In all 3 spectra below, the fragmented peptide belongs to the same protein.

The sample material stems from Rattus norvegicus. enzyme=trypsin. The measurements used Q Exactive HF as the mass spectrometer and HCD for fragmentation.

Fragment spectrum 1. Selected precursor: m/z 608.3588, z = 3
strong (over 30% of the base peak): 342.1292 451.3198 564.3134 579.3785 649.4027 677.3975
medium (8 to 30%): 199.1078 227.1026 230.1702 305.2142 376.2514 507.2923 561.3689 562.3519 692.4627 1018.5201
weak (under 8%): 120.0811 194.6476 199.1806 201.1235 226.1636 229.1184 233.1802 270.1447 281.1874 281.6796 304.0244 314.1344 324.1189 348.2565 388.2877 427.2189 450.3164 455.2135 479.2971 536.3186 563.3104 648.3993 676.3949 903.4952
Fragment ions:
mz,ion
199.1078,int PE-CO
201.1235,int DL-CO
226.1636,y1++
227.1026,int PE
229.1184,int DL
281.6796,y2-NH3++
305.2142,tag ion
324.1189,int PED-H2O
342.1292,int PED
348.2565,a1+
376.2514,b1+
451.3198,y1+
455.2135,int LPED
479.2971,a2+
507.2923,b2+
536.3186,a3+
561.3689,y2-H2O+
562.3519,y2-NH3+
564.3134,b3+
579.3785,y2+
649.4027,a4+
677.3975,b4+
692.4627,y3+
903.4952,b6+
1018.5201,b7+
Candidate: [TMTpro]-AMGLPEDLIQK[TMTpro] [0.99]

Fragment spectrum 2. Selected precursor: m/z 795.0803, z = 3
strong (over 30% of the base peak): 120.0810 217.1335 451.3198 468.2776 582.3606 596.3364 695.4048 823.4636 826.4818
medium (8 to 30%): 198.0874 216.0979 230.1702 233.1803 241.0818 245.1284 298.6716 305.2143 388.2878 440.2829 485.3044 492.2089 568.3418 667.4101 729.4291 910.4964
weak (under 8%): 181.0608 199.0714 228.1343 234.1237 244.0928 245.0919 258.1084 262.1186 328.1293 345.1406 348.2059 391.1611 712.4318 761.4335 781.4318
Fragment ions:
mz,ion
120.0810,imm(F)
198.0874,int QS-H2O
216.0979,int QS
217.1335,int PF-CO
228.1343,int QV
234.1237,int NF-CO
244.0928,int EN
245.1284,int PF
258.1084,int QE
262.1186,int NF
305.2143,tag ion
345.1406,int SQE
391.1611,int ENF
440.2829,a1+
451.3198,y1+
468.2776,b1+
568.3418,a2+
582.3606,y2+
596.3364,b2+
667.4101,a3+
695.4048,b3+
729.4291,y3+
823.4636,b4+
826.4818,y4+
910.4964,b5+
Candidate: [TMTpro]-YQVQSQENFEPFMK[TMTpro] [0.99]

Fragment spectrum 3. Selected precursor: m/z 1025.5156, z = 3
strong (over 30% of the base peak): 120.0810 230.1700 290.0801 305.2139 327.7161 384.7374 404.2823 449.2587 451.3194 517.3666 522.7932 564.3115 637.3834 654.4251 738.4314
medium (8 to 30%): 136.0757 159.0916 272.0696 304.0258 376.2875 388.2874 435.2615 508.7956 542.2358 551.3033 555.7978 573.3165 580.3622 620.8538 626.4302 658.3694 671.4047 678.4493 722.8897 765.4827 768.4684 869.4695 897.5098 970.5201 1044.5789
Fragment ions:
mz,ion
120.0810,imm(F)
272.0696,int EC[Carbamidomethyl]-H2O
290.0801,int EC[Carbamidomethyl]
305.2139,tag ion
327.7161,b3++
376.2875,a1+
384.7374,b4++
404.2823,b1+
449.2587,b5++
451.3194,y1+
517.3666,b2+
522.7932,b6++
564.3115,b7-H2O++
573.3165,b7++
580.3622,y2+
620.8538,b8-H2O++
626.4302,a3+
637.3834,y3+
654.4251,b3+
658.3694,b9++
722.8897,b10++
738.4314,y4+
768.4684,b4+
869.4695,y5+
897.5098,b5+
970.5201,y6+
1044.5789,b6+
Candidate: [TMTpro]-VIHNEFTLGEEC[Carbamidomethyl]ELETMTGEK[TMTpro] [0.99]

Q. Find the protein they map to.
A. Fatty acid-binding protein, liver (Fabp1, P02692).

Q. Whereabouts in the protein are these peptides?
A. YQVQSQENFEPFMK (7-20), AMGLPEDLIQK (21-31), VIHNEFTLGEECELETMTGEK (58-78).

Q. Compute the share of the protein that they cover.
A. 46 of 127 residues, which is 36%.